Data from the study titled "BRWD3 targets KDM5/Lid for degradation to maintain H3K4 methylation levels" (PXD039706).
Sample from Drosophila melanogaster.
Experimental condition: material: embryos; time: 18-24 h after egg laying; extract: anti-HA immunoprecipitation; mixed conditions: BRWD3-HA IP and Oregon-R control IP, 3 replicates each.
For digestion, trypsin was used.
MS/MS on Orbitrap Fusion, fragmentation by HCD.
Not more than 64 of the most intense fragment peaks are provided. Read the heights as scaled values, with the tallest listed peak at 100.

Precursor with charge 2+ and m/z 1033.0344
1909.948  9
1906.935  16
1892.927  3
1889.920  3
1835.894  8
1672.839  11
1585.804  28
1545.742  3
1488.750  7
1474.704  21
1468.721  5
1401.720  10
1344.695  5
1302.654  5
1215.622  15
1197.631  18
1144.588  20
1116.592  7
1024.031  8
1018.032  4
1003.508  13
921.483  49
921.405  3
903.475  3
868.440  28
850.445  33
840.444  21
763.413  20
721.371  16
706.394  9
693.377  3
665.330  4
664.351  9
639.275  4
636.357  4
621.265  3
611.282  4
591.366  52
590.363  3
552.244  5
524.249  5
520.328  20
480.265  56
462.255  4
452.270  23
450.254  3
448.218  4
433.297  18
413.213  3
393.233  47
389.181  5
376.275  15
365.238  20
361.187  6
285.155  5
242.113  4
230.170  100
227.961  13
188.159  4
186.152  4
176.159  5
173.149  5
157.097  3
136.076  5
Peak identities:
y1	376.28
y2	433.30
y3	520.33
y4	591.37
y5	706.39
y6	763.41
y7	850.45
y8	921.48
y10	1197.63
y11	1344.70
y12	1401.72
y13	1488.75
y14	1585.80
y15	1672.84
b1	393.23
b2	480.27
b4	664.35
b5	721.37
b6	868.44
b8	1144.59
b9	1215.62
b10	1302.65
b12	1474.70
b13	1545.74
y8-H2O	903.48
b2-H2O	462.26
a1	365.24
a2	452.27
a4	636.36
a5	693.38
a6	840.44
a8	1116.59
precursor-H2O++	1024.03
int PSG	242.11
int PSGF	389.18
int PSGFY	552.24
int PSGFYI	665.33
immonium Y	136.08
intact tag	230.17
Assignment: [TMT6plex]-YSPSGFYIASGDASGK[TMT6plex] (0.99)
Precursor mass error: -1.3 ppm
Bond coverage: 14 of 15
Observed mass: 2064.054 Da
Order not shown by the fragments: Y7-I8